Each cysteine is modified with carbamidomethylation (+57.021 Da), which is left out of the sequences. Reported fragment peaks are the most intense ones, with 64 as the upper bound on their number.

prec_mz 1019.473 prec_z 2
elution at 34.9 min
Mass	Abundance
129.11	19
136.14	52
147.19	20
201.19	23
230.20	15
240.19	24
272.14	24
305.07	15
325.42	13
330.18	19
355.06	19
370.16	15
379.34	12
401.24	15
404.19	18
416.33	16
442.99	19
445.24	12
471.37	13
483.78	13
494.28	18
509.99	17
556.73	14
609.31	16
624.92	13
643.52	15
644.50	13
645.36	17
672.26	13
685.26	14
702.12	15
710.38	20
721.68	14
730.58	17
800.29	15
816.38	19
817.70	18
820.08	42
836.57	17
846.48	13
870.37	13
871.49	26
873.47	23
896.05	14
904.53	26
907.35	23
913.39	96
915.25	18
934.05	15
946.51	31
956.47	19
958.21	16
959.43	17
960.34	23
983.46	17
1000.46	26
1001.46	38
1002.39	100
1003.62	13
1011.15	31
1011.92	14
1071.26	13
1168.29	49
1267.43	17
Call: EAAEKDKVSNQQTDDMTK
How sure: confident, 99%
Other possibilities: nothing close
Modifications: none
Molecular formula: C81H136N24O35S
Monoisotopic mass: 2036.9321 Da
Precursor neutral mass: 2036.931 Da
Assigned peaks:
129.11: y1-H2O
147.19: y1
201.19: b2
230.20: y2-H2O
272.14: b3
379.34: y3
401.24: b4
494.28: y4
609.31: y5
710.38: y6
871.49: b8
946.51: b17^2

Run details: Sample origin: Salmonella phage SPN3US. The sample: material: cells; medium: M9CA medium with glucose. Proteins were subjected to digestion with trypsin. Source instrument: Orbitrap Fusion Lumos. The fragment scans are low resolution (about ±0.5 m/z).